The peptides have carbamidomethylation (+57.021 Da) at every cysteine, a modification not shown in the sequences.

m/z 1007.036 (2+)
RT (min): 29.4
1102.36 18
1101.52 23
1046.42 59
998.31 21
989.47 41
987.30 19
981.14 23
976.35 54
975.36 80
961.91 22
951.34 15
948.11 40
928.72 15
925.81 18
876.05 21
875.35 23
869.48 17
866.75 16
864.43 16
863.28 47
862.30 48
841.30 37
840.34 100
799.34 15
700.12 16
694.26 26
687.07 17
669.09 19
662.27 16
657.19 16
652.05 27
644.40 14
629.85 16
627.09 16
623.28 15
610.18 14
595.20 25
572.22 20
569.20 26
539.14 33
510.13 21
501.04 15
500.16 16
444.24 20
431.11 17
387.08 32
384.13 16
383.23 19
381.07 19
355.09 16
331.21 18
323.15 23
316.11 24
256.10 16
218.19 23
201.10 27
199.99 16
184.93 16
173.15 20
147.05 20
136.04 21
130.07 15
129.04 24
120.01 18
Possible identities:
  TVDALGLELNM(+15.99)PGNQLLAK (prob. 0.99)
Modified residues: oxidation on M11
Elemental formula: C87H149N23O29S
Monoisotopic mass: 2012.0612 Da
Intensity explained: 28%
Protein match: RNA cytidine acetyltransferase (l(1)G0020, Q9W3C1)
Location: 847-865
Taxon: Drosophila melanogaster
Neutral mass: 2012.057 Da
Assigned peaks: 129.04 y(1)-H2O, 147.05 y(1), 173.15 a(2), 201.10 b(2), 218.19 y(2), 316.11 b(3), 331.21 y(3), 387.08 b(4), 444.24 y(4), 500.16 b(5), 572.22 y(5), 799.34 b(8), 840.34 y(8), 841.30 y(8) isotope, 1101.52 y(10), 1102.36 y(10) isotope

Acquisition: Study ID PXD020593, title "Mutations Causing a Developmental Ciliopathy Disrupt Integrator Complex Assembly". Species in the dataset: Drosophila melanogaster and Homo sapiens. The study identifies INTS13 germline variants in families with an oral-facial-digital ciliopathy and tests how they affect Integrator complex assembly. These runs are affinity pull-downs from nuclear extracts of S2 cells expressing tagged wild-type INTS13, the two patient-derived INTS13 variants, or INTS15, compared with control pull-downs, to identify co-purifying Integrator subunits. The peptides come from proteins digested with trypsin. Run on Orbitrap Fusion. Fragment masses are of low resolution, good to about 0.5 m/z.